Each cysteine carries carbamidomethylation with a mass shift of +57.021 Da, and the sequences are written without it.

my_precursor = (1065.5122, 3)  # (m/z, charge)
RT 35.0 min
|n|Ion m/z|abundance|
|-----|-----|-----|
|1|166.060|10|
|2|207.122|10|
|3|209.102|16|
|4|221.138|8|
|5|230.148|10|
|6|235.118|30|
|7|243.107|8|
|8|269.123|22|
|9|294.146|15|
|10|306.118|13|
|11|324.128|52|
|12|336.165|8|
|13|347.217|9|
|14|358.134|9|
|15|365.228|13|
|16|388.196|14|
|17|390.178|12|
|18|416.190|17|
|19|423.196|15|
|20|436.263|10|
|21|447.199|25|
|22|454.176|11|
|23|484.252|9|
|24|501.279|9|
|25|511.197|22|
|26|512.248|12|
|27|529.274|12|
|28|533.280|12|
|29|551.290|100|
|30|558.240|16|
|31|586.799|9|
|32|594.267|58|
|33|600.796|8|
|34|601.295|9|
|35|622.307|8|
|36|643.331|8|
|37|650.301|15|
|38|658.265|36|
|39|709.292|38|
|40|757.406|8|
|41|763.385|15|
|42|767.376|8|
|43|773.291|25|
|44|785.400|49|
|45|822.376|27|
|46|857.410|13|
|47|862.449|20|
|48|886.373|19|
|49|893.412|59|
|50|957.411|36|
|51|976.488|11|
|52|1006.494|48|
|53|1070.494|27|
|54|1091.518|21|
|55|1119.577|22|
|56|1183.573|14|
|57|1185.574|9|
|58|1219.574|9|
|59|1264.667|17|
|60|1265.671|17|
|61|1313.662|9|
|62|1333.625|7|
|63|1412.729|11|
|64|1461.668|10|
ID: KVHADPHPGNFLVNDQNQLIALDFGCM[+15.9949]K
Conf.: confident
Could also be: none close
PTMs: oxidation on M27; Formula: C140H216N40O42S2; Precursor error: -9.1 ppm; Explained intensity: 78%; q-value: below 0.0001
Peak identities: y(2) (294.146) | y(3) (454.176) | y(4) (511.197) | y(5) (658.265) | y(6) (773.291) | y(7) (886.373) | y(8) (957.411) | y(9) (1070.494) | y(10) (1183.573) | b(3) (365.228) | b(4) (436.263) | b(5) (551.290) | b(7) (785.400) | b(11) 2+ (600.796) | b(12) (1313.662) | b(13) (1412.729) | b(18) 2+ (1006.494) | b(20) 2+ (1119.577) | y(2)-CH4SO (230.148) | y(3)-CH4SO (390.178) | y(4)-CH4SO (447.199) | y(5)-CH4SO (594.267) | y(6)-CH4SO (709.292) | y(7)-CH4SO (822.376) | y(8)-CH4SO (893.412) | b(3)-H2O (347.217) | b(5)-H2O (533.280) | a(7) (757.406) | internal PH-CO (207.122) | internal HA (209.102) | internal PH (235.118) | internal QN (243.107) | internal PGN (269.123) | internal HAD (324.128) | internal NDQ (358.134) | internal PGNF (416.190) | internal VHAD (423.196) | internal QNQL (484.252) | internal PGNFL (529.274) | internal PHPGNF (650.301) | b(11) 2+ 13C (601.295)

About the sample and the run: Sample: Flavobacterium johnsoniae UW101. Sample details: strain: UW101; material: soluble fraction; extract: SDS-PAGE gel bands, trypsin digest. The protease used was trypsin. Measurements were performed with Orbitrap Fusion Lumos as the instrument.